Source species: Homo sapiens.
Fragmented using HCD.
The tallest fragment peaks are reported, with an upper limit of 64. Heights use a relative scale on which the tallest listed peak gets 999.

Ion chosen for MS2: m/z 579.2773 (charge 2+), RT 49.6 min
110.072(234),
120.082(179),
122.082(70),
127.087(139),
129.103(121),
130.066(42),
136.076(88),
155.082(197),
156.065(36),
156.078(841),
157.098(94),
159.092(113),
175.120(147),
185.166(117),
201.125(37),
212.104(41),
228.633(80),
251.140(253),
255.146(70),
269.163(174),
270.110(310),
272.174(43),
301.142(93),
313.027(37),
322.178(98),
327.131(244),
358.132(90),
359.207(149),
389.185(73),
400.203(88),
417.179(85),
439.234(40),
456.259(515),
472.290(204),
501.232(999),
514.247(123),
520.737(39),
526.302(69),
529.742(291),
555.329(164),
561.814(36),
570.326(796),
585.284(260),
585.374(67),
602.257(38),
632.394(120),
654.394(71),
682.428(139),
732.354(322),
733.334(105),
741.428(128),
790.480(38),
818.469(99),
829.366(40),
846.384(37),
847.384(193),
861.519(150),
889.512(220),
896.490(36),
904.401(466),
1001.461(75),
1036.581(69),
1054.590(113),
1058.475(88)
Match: VGPGDFANMLH
ID confidence: 0.99
Mods: none
Elemental formula: C51H76N14O15S
Error: +5.6 ppm
Backbone bonds with an ion: 10 of 10
From protein: Leucine-rich repeat neuronal protein 2 (LRRN2, O75325)
Organism: Homo sapiens
Observed mass: 1156.540 Da
Peak identities: 110.07 [imm H], 120.08 [imm F], 127.09 [internal GP-CO], 129.10 [a2], 155.08 [internal GP], 156.08 [y1], 157.10 [b2], 212.10 [internal GPG], 269.16 [y2], 270.11 [internal PGD], 327.13 [internal GPGD], 400.20 [y3], 417.18 [internal PGDF], 501.23 [y9 2+], 514.25 [y4], 520.74 [y10-H2O 2+], 529.74 [y10 2+], 585.28 [y5], 602.26 [internal PGDFAN], 732.35 [y6], 829.37 [y7-H2O], 847.38 [y7], 904.40 [y8], 1001.46 [y9], 1058.48 [y10]